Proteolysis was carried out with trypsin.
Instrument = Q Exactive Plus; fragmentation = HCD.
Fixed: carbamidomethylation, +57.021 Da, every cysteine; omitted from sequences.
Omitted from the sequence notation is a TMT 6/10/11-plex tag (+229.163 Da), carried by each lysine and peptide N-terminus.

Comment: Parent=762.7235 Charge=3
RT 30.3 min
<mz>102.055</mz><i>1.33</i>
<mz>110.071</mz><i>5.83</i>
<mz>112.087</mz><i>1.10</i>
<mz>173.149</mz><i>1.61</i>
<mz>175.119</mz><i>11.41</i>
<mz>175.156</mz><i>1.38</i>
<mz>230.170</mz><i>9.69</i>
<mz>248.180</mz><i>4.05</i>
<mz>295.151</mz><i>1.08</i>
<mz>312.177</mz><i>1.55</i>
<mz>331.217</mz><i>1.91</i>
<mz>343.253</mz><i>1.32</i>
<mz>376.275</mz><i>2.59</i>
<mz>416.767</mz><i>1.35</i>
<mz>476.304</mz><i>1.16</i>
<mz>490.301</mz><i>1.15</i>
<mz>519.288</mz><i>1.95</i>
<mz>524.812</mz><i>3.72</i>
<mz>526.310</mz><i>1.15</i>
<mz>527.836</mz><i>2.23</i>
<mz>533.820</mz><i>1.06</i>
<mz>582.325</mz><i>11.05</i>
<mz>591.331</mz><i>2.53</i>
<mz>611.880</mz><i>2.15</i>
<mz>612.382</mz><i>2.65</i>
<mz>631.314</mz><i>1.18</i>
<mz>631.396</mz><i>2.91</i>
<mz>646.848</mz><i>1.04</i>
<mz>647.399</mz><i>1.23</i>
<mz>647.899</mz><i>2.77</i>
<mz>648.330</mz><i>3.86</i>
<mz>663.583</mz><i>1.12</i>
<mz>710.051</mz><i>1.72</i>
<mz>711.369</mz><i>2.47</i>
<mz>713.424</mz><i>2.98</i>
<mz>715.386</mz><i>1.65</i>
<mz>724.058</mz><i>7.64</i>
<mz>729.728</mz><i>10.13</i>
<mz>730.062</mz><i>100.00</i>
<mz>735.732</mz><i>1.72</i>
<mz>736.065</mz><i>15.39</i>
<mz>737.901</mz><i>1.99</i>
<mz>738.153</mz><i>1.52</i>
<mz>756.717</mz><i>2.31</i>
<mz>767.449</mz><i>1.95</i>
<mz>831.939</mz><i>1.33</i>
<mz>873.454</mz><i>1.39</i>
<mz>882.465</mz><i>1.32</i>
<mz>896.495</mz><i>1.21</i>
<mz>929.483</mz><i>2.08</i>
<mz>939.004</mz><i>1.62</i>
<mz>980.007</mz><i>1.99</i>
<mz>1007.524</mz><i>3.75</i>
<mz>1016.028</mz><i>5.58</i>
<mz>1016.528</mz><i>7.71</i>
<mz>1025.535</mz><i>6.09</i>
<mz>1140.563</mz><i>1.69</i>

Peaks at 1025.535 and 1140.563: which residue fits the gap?
The gap comes to 115.028. The residue that fits is aspartate (D), residue mass 115.027.

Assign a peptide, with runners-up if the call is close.
TSGKFS[+79.9663]DEELQTLHR
P(correct): 0.98

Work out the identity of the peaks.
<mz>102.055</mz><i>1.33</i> [imm E]
<mz>110.071</mz><i>5.83</i> [imm H]
<mz>112.087</mz><i>1.10</i> [imm R-NH3]
<mz>173.149</mz><i>1.61</i> [none]
<mz>175.119</mz><i>11.41</i> [y1]
<mz>175.156</mz><i>1.38</i> [none]
<mz>230.170</mz><i>9.69</i> [cleaved tag]
<mz>248.180</mz><i>4.05</i> [none]
<mz>295.151</mz><i>1.08</i> [y2-NH3]
<mz>312.177</mz><i>1.55</i> [y2]
<mz>331.217</mz><i>1.91</i> [b1]
<mz>343.253</mz><i>1.32</i> [none]
<mz>376.275</mz><i>2.59</i> [none]
<mz>416.767</mz><i>1.35</i> [b4++]
<mz>476.304</mz><i>1.16</i> [none]
<mz>490.301</mz><i>1.15</i> [b5++]
<mz>519.288</mz><i>1.95</i> [none]
<mz>524.812</mz><i>3.72</i> [b6-H3PO4++]
<mz>526.310</mz><i>1.15</i> [y4]
<mz>527.836</mz><i>2.23</i> [none]
<mz>533.820</mz><i>1.06</i> [none]
<mz>582.325</mz><i>11.05</i> [b7-H3PO4++]
<mz>591.331</mz><i>2.53</i> [none]
<mz>611.880</mz><i>2.15</i> [none]
<mz>612.382</mz><i>2.65</i> [none]
<mz>631.314</mz><i>1.18</i> [b7++]
<mz>631.396</mz><i>2.91</i> [none]
<mz>646.848</mz><i>1.04</i> [b8-H3PO4++]
<mz>647.399</mz><i>1.23</i> [none]
<mz>647.899</mz><i>2.77</i> [none]
<mz>648.330</mz><i>3.86</i> [none]
<mz>663.583</mz><i>1.12</i> [none]
<mz>710.051</mz><i>1.72</i> [none]
<mz>711.369</mz><i>2.47</i> [b9-H3PO4++]
<mz>713.424</mz><i>2.98</i> [none]
<mz>715.386</mz><i>1.65</i> [none]
<mz>724.058</mz><i>7.64</i> [none]
<mz>729.728</mz><i>10.13</i> [none]
<mz>730.062</mz><i>100.00</i> [parent-H3PO4+++]
<mz>735.732</mz><i>1.72</i> [none]
<mz>736.065</mz><i>15.39</i> [none]
<mz>737.901</mz><i>1.99</i> [none]
<mz>738.153</mz><i>1.52</i> [none]
<mz>756.717</mz><i>2.31</i> [parent-H2O+++]
<mz>767.449</mz><i>1.95</i> [y6]
<mz>831.939</mz><i>1.33</i> [b11-H3PO4++]
<mz>873.454</mz><i>1.39</i> [none]
<mz>882.465</mz><i>1.32</i> [b12-H3PO4++]
<mz>896.495</mz><i>1.21</i> [y7]
<mz>929.483</mz><i>2.08</i> [y14-H3PO4++]
<mz>939.004</mz><i>1.62</i> [b13-H3PO4++]
<mz>980.007</mz><i>1.99</i> [none]
<mz>1007.524</mz><i>3.75</i> [y8-H2O]
<mz>1016.028</mz><i>5.58</i> [none]
<mz>1016.528</mz><i>7.71</i> [none]
<mz>1025.535</mz><i>6.09</i> [y8]
<mz>1140.563</mz><i>1.69</i> [y9]

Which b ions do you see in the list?
b1, b4, b5 and b7.

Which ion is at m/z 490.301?
Ion: b5++. m/z: 490.301. Corresponds to the first 5 residues (TSGKF), charge 2+.

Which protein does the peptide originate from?
Alpha-2-macroglobulin receptor-associated protein precursor (lrpap1, A0A8M1PJ59), residues 147 to 161.